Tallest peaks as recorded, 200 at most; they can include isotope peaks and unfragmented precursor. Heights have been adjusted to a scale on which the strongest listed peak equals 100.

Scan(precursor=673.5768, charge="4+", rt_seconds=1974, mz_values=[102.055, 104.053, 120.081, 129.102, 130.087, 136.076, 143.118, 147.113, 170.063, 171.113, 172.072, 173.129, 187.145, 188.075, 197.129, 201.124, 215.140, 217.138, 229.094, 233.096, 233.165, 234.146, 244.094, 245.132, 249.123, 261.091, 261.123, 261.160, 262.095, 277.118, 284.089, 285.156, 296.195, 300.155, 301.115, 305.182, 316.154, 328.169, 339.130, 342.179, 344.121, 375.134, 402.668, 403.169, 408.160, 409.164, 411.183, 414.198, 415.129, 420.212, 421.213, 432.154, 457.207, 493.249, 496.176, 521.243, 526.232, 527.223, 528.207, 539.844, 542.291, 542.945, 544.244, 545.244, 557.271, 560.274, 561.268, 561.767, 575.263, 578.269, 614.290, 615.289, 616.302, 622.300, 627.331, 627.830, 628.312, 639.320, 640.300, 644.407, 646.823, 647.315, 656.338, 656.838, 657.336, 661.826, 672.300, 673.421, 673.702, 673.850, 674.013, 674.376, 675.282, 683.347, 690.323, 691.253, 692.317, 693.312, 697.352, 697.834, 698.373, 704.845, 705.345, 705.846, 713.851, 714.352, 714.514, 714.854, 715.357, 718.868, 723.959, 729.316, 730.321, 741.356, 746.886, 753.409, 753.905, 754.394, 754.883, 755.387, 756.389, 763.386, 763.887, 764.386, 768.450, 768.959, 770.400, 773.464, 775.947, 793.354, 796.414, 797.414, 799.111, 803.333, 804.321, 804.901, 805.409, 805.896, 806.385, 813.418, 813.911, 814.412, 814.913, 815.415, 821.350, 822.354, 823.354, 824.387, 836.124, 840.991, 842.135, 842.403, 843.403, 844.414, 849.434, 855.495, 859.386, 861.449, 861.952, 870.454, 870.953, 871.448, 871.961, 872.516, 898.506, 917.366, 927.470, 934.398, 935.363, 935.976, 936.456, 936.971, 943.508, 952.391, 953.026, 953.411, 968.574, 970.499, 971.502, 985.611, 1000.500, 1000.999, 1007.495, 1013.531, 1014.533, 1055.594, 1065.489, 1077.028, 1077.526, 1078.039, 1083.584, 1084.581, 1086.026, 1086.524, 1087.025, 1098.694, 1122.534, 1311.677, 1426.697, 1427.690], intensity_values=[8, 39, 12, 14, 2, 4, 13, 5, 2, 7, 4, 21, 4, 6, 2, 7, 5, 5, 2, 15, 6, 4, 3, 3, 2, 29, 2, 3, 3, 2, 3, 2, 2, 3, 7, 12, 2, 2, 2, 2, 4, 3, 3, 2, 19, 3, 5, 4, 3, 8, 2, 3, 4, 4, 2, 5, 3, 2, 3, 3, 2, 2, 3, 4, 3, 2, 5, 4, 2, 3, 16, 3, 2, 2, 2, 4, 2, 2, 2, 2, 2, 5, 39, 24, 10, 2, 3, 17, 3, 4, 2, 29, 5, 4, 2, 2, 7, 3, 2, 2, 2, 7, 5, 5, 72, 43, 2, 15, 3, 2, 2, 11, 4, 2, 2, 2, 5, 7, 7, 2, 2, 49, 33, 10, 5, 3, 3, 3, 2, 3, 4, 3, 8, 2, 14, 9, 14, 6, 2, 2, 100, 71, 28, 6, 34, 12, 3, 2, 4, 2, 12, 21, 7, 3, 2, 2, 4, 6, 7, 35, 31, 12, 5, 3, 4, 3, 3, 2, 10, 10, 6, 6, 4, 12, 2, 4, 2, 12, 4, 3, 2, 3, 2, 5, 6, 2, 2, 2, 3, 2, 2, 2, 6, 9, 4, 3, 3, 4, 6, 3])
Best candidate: MEFLGNEMITVDGGNLKIDGHDASK (high)
Chemical formula: C114H183N31O40S2
Calculated mass: 2690.2680 Da
Mass error: +3.7 ppm
Cleavages seen: 22 of 24
Source protein: Diaminopimelate decarboxylase (lysA, Q6LXZ3)
Position in protein: 1-25
Measured neutral mass: 2690.278 Da
Interpreted peaks: 102.06 [imm. E], 104.05 [imm. M], 120.08 [imm. F], 129.10 [y1-H2O], 130.09 [y1-NH3], 147.11 [y1], 172.07 [GN internal], 173.13 [TV-CO internal], 187.15 [IT-CO internal], 197.13 [IT-H2O internal], 201.12 [TV internal], 215.14 [IT internal], 217.14 [MI-CO internal], 229.09 [GGN internal], 233.10 [a2], 233.17 [FL-CO internal], 234.15 [y2], 244.09 [NE internal], 245.13 [MI internal], 249.12 [EF-CO internal], 261.09 [b2], 261.16 [FL internal], 262.10 [b2 iso1], 277.12 [EF internal], 285.16 [LGN internal], 301.12 [GNE internal], 305.18 [y3], 316.15 [TVD internal], 342.18 [GGNL internal], 344.12 [DGGN internal], 375.13 [NEM internal], 408.16 [b3], 409.16 [b3 iso1], 414.20 [LGNE internal], 420.21 [y4], 421.21 [y4 iso1], 432.15 [GNEM internal], 493.25 [a4], 521.24 [b4], 542.29 [y10 2+], 542.95 [y16 3+], 557.27 [y5], 578.27 [b5], 614.29 [y6], 615.29 [y6 iso1], 627.83 [y12 2+], 656.34 [y13 2+], 656.84 [y13 2+ iso1], 657.34 [y13 2+ iso2], 675.28 [b6-NH3], 692.32 [b6], 704.85 [y14-H2O 2+], 705.35 [y14-H2O 2+ iso1], 705.85 [y14-H2O 2+ iso2], 713.85 [y14 2+], 714.35 [y14 2+ iso1], 714.85 [y14 2+ iso2], 715.36 [y14 2+ iso3], 729.32 [y7], 730.32 [y7 iso1], 754.88 [y15-NH3 2+], 755.39 [y15-NH3 2+ iso1], 763.39 [y15 2+], 763.89 [y15 2+ iso1], 764.39 [y15 2+ iso2], 793.35 [a7], 803.33 [b7-H2O], 804.32 [b7-NH3], 804.90 [y16-H2O 2+], 805.41 [y16-NH3 2+], 813.91 [y16 2+], 814.41 [y16 2+ iso1], 814.91 [y16 2+ iso2], 815.42 [y16 2+ iso3], 821.35 [b7], 822.35 [b7 iso1], 823.35 [b7 iso2], 824.39 [y8-H2O], 842.40 [y8], 843.40 [y8 iso1], 861.45 [y17-H2O 2+], 861.95 [y17-NH3 2+], 870.45 [y17 2+], 870.95 [y17 2+ iso1], 871.45 [y17 2+ iso2], 927.47 [y18-NH3 2+], 935.36 [b8-NH3], 935.98 [y18 2+], 952.39 [b8], 970.50 [y9], 971.50 [y9 iso1], 1000.50 [y19 2+], 1001.00 [y19 2+ iso1], 1065.49 [b9], 1077.03 [y21-H2O 2+], 1077.53 [y21-NH3 2+], 1083.58 [y10], 1084.58 [y10 iso1], 1086.03 [y21 2+], 1086.52 [y21 2+ iso1], 1087.03 [y21 2+ iso2], 1311.68 [y13], 1426.70 [y14], 1427.69 [y14 iso1]
Further peaks fit a co-eluting peptide: GIEGEVSKVDYAGYKIIVEGVVNKK, charge 4, m/z 674.38; its peaks: 171.11 [b2], 300.16 [b3], 644.41 [y6], 985.61 [y9], 1098.69 [y10]

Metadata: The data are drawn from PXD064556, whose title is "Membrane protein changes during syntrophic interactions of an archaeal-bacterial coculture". Species in the dataset: Nitratidesulfovibrio vulgaris str. Hildenborough and Methanococcus maripaludis S2. Experimental condition: treatment: monoculture; material: whole cells; medium: CCMA medium, anaerobic, 37 °C; time: stationary phase. The enzyme used for digestion was trypsin. The measurements used Orbitrap Exploris 480 as the mass spectrometer and HCD for fragmentation.